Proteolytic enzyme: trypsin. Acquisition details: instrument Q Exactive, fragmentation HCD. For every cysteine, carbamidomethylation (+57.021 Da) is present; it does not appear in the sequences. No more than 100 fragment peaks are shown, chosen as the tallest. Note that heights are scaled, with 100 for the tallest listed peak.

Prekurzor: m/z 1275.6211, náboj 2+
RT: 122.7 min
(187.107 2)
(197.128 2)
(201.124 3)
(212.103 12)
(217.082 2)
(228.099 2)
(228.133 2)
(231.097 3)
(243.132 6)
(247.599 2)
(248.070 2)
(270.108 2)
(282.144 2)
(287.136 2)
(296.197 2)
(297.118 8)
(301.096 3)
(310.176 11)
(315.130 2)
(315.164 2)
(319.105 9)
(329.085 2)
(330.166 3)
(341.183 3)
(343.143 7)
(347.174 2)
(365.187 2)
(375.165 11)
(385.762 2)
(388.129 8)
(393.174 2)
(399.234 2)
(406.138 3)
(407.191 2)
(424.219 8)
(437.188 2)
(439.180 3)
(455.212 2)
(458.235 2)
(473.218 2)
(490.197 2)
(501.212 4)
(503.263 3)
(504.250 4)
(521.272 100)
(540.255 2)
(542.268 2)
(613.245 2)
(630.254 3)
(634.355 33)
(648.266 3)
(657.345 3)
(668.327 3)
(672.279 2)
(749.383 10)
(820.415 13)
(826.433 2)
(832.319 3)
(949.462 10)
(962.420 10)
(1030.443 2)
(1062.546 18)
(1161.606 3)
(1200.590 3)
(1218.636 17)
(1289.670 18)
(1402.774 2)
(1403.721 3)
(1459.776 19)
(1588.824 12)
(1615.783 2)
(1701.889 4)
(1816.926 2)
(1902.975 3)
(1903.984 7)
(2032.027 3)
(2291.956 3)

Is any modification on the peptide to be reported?
No, none.

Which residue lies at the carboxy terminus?
The residue is lysine (K).

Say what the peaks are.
[(201.12, "SL internal"), (212.10, "PN internal"), (217.08, "ES internal"), (228.13, "NL internal"), (243.13, "LE internal"), (248.07, "CS internal"), (301.10, "b3-H2O"), (310.18, "y2"), (315.16, "SNL internal"), (319.11, "b3"), (330.17, "SLE internal"), (375.17, "PNY internal"), (388.13, "b4-H2O"), (406.14, "b4"), (407.19, "y3-NH3"), (424.22, "y3"), (490.20, "CSLE internal"), (501.21, "b5-H2O"), (503.26, "y4-H2O"), (504.25, "y4-NH3"), (521.27, "y4"), (630.25, "b6-H2O"), (634.36, "y5"), (648.27, "b6"), (749.38, "y6"), (820.42, "y7"), (832.32, "b8-NH3"), (949.46, "y8"), (962.42, "b9"), (1062.55, "y9"), (1161.61, "y10"), (1218.64, "y11"), (1289.67, "y12"), (1402.77, "y13"), (1459.78, "y14"), (1588.82, "y15"), (1701.89, "y16"), (1902.98, "y18"), (1903.98, "y18+i"), (2032.03, "y19")]

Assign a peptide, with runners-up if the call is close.
SACSLESNLEGLAGVLEADLPNYK - 0.99

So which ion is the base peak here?
The ion y4 gives the peak at m/z 521.272; it corresponds to the last 4 residues (PNYK), charge 1+.

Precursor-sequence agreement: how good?
Theoretical m/z 1275.6232; mass error -1.7 ppm.